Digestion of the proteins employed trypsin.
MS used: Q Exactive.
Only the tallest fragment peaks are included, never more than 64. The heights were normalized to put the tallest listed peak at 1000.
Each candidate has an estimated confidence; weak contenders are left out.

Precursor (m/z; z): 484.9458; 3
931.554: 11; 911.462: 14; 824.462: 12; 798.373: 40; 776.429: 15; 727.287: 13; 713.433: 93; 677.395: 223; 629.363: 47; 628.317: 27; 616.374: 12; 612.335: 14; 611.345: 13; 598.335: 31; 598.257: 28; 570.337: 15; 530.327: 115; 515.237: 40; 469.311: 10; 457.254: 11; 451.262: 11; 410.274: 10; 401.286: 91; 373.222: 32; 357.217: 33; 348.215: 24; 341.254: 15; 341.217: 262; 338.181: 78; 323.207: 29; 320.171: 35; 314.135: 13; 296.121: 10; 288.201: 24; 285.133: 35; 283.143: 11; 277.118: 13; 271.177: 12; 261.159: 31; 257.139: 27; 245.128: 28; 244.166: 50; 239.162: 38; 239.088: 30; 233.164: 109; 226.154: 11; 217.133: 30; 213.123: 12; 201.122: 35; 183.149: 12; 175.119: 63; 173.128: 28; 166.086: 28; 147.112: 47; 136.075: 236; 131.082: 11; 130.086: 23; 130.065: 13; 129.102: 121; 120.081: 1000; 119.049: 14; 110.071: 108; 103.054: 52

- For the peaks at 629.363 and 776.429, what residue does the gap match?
  The residue mass of phenylalanine (F) is 147.068, which matches the gap of 147.066.

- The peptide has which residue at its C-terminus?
  Residue: arginine (R).

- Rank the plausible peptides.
  KVISNSFFELLR - 99%

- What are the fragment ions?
  120.081,imm(F)
173.128,internal-IS-CO
175.119,y1
201.122,internal-IS
271.177,y2-NH3
277.118,internal-FE
288.201,y2
341.254,b3
401.286,y3
410.274,b4-H2O
530.327,y4
611.345,b6-H2O
612.335,b6-NH3
629.363,b6
677.395,y5
776.429,b7
824.462,y6